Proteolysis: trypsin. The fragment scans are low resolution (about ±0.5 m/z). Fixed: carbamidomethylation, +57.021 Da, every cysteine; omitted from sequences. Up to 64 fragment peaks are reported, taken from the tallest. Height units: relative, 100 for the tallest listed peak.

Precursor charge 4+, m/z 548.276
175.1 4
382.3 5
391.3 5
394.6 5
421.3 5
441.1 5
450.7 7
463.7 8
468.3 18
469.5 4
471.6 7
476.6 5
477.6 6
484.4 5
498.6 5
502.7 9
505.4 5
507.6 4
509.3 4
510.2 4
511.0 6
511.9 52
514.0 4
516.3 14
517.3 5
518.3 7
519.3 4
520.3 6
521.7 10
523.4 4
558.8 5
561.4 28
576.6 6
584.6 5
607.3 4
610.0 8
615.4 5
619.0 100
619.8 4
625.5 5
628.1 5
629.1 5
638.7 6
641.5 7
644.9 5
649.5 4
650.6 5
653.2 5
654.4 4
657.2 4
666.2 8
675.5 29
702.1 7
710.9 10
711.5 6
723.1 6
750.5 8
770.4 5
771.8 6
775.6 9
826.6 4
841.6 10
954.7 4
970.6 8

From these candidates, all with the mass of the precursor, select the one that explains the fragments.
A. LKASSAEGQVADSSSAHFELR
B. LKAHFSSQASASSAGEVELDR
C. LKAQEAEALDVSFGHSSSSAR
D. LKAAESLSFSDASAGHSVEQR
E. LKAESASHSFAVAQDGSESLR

(C)
Match counts for b and y ions: 6 for A, 7 for B, 24 for C, 7 for D and 5 for E.

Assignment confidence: high, 99%
Identified fragments:
175.1 → y1 +R
511.9 → y10 2+
561.4 → y11 2+ +V
619.0 → y12 2+ +D
675.5 → y13 2+ +L
710.9 → y14 2+ +A
775.6 → y15 2+ +E
841.6 → b8
502.7 → y10-H2O 2+
610.0 → y12-H2O 2+
468.3 → y9 2+ or y14-H2O 3+